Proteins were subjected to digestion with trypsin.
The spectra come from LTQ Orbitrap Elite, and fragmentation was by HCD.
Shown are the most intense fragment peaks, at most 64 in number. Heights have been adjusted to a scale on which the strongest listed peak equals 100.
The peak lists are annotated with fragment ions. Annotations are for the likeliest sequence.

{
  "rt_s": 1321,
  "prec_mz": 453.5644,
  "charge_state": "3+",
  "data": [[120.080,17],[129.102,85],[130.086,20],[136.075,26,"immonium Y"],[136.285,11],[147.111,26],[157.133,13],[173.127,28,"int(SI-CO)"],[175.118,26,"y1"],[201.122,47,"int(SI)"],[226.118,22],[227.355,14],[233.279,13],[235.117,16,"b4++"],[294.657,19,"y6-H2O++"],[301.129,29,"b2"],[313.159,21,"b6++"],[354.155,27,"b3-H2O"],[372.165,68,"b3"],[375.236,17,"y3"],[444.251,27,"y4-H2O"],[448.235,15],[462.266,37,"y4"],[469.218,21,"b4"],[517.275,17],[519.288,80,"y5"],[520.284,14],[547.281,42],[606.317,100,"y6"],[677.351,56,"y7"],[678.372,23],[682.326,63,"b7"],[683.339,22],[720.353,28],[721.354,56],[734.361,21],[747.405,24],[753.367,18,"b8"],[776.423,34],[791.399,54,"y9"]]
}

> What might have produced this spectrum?
HYAPVGGASGSSIR
Estimated confidence: 99%

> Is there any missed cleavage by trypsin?
There are none.

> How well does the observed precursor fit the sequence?
Compared with the calculated m/z (453.5652), the error amounts to -1.8 ppm.

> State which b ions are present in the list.
b2, b3, b4, b6, b7 and b8.